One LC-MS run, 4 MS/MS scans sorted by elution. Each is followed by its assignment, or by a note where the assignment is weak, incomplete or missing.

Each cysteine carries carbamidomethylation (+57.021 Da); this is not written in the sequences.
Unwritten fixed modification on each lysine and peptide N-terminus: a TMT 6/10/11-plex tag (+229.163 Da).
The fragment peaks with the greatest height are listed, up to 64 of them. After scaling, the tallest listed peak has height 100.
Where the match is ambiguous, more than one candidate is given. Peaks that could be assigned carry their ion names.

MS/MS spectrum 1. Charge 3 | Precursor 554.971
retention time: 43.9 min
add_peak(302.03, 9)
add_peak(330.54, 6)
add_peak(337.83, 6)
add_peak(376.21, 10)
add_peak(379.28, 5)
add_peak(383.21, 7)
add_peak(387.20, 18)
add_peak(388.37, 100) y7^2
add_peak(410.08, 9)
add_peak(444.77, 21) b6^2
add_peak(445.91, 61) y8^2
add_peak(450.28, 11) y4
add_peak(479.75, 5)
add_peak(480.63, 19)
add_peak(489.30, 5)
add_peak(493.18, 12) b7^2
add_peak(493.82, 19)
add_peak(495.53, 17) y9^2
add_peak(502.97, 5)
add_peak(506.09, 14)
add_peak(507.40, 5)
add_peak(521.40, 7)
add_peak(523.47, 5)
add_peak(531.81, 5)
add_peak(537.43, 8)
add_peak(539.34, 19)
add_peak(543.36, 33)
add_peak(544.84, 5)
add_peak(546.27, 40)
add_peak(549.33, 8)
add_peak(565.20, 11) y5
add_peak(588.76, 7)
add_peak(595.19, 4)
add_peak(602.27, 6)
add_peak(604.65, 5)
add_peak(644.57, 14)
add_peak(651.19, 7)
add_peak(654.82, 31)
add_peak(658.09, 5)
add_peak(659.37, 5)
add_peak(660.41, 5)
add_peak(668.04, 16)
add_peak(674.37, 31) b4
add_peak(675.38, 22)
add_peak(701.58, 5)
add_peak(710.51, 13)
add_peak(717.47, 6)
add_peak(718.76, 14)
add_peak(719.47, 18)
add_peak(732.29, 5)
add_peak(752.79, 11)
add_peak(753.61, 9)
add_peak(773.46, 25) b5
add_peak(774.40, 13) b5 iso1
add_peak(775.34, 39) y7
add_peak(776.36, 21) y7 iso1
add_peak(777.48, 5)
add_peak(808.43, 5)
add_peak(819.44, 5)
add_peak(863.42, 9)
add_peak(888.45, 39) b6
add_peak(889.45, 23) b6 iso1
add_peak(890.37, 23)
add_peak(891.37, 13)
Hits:
* IYPAVDPLDSTSR (99%)
Mods: only the fixed ones; Matched intensity: 44%; Residues the ladder does not order: I1-A4, S10-R13

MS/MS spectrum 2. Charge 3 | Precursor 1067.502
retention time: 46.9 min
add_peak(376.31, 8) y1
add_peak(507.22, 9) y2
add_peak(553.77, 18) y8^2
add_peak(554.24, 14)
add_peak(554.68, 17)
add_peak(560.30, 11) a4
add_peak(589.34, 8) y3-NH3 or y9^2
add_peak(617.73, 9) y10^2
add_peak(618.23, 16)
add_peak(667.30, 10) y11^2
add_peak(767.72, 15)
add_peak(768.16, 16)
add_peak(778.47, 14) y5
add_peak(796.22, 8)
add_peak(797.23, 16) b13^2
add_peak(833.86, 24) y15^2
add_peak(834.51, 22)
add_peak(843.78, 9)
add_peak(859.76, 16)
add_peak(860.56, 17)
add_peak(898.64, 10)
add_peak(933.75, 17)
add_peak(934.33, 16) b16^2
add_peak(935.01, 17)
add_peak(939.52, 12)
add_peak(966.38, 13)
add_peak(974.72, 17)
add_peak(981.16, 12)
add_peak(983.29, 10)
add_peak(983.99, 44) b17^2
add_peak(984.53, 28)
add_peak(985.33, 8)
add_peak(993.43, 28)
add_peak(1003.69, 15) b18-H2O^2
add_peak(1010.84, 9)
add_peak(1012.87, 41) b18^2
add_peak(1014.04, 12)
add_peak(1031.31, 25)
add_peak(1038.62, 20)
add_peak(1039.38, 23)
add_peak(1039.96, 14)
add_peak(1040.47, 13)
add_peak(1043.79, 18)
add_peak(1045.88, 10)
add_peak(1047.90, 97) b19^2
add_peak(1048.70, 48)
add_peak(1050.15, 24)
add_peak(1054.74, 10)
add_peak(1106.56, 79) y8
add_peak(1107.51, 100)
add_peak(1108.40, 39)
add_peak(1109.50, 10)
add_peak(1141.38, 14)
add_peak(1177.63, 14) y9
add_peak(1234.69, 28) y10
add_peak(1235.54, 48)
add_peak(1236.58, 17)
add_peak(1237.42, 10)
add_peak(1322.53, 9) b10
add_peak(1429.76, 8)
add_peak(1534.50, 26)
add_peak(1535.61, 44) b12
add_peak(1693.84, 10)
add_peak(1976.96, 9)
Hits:
* N[Deamidated]VGSFDNNDENVGSGMVGAPACGDVMK (30%)
* NVGSFDN[Deamidated]NDENVGSGMVGAPACGDVMK (25%)
* NVGSFDNN[Deamidated]DENVGSGMVGAPACGDVMK (25%)

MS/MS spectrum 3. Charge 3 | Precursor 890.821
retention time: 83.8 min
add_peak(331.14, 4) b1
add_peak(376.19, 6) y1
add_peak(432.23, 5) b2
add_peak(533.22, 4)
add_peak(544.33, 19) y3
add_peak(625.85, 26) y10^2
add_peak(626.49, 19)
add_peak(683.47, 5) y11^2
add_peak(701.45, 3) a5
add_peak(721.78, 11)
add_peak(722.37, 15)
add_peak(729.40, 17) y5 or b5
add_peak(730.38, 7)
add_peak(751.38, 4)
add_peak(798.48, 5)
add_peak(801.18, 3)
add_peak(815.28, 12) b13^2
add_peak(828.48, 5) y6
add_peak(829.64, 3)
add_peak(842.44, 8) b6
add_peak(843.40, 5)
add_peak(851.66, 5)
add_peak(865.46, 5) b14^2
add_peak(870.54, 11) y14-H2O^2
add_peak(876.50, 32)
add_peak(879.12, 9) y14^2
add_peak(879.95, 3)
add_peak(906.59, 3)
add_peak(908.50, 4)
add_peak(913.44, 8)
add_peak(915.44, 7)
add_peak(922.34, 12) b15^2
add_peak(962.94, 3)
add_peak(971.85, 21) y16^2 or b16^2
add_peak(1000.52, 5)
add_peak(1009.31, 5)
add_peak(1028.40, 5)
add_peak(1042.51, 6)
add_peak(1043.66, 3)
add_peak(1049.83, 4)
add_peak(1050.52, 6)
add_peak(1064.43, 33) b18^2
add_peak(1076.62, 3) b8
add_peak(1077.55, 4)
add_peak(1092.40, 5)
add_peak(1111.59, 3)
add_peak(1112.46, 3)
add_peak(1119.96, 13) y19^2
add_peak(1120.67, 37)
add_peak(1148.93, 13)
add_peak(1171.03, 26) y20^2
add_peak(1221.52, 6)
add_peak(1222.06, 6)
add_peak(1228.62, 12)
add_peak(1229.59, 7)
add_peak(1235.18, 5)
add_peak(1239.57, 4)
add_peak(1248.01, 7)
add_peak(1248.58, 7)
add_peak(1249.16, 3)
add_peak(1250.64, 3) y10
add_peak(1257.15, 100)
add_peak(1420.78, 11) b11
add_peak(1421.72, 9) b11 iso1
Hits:
* TTPSIIAYTQDGETLVGQPAK plus a sodium ion in place of a proton (+21.982 Da), site not determined (90%)

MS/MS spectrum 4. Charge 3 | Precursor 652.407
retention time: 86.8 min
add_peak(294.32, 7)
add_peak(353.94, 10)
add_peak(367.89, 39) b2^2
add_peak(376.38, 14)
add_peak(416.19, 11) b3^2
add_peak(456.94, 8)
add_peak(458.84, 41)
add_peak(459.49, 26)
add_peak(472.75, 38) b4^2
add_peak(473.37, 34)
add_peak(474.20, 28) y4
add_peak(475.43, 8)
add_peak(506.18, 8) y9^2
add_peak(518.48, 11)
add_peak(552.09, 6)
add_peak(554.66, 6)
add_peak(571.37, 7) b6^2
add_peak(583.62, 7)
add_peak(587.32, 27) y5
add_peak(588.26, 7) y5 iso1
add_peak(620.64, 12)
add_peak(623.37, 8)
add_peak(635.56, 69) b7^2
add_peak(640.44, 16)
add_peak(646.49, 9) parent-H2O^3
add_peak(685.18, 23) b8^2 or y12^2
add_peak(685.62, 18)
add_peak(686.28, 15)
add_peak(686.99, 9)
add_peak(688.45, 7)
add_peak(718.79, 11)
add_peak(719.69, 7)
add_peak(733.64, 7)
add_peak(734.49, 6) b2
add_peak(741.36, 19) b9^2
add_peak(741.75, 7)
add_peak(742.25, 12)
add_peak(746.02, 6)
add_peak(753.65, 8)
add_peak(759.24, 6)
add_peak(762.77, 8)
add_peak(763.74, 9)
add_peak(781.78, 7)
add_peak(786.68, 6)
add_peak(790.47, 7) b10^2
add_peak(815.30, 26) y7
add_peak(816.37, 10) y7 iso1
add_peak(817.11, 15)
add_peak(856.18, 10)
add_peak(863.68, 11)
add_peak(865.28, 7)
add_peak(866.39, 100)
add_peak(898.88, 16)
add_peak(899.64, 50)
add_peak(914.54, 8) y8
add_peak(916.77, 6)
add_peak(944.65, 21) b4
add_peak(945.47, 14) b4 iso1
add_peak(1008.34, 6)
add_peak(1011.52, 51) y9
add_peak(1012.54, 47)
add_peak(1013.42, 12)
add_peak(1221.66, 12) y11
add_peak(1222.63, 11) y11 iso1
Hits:
* KFPLPVEVIPMAR (99%)
Mods: only the fixed ones; Matched intensity: 41%; Residues the ladder does not order: K1-F2, M11-R13

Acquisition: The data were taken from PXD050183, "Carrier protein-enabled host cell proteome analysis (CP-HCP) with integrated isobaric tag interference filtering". The sample was taken from Escherichia coli. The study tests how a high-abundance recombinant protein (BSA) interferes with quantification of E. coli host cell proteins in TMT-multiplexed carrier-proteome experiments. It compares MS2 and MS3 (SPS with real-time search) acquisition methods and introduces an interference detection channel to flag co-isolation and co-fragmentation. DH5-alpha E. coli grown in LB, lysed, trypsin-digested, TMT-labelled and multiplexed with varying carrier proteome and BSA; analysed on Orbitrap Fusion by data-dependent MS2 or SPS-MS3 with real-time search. The protein sample was treated with trypsin for digestion. Fragmentation was carried out by CID, with Orbitrap Fusion as the instrument. MS2 resolution: low (0.5 m/z tolerance).